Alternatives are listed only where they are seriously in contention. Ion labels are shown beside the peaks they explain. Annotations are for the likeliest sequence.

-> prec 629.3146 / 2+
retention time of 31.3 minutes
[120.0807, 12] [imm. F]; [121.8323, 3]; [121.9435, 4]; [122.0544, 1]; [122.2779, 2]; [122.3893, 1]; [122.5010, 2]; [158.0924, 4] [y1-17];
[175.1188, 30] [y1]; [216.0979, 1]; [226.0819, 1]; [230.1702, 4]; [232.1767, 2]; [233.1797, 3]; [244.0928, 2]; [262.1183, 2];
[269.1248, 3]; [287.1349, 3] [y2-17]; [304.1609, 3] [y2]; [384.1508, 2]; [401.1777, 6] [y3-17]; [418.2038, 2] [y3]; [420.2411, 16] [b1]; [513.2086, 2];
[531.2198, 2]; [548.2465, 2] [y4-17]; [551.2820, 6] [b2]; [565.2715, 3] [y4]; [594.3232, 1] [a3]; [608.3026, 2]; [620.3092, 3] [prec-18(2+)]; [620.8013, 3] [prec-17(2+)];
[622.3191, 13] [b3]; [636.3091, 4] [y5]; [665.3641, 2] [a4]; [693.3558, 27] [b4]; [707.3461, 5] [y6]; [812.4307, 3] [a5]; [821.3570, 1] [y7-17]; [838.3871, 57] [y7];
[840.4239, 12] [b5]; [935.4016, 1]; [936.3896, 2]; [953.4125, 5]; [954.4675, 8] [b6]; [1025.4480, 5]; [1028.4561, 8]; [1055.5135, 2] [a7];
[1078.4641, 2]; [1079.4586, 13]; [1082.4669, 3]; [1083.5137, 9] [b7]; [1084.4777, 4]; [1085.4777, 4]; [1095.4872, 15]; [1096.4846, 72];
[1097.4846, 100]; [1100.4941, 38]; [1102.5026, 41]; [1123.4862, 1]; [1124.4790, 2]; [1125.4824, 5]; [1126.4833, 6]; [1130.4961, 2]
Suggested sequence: [TMTpro]-DMAAFNER
Posterior probability: 0.99
Formula: C47[13C]7H85N13[15N]2O17S
Calculated mass: 1256.6144 Da
Mass error: +0.2 ppm
Bonds covered: 7 of 7
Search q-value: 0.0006
Source protein: NADP-dependent malic enzyme (Me1, P06801)
Location: 393-400
Organism: Mus musculus
Measured neutral mass: 1256.615 Da
Order not shown by the fragments: none

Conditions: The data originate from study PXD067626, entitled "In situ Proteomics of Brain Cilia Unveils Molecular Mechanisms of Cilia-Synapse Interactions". In terms of species, the sample is from Mus musculus. Recorded for this sample: extract: streptavidin-enriched biotinylated proteins; fraction: fraction 4. The proteins had been digested by trypsin. The experiment used HCD for fragmentation.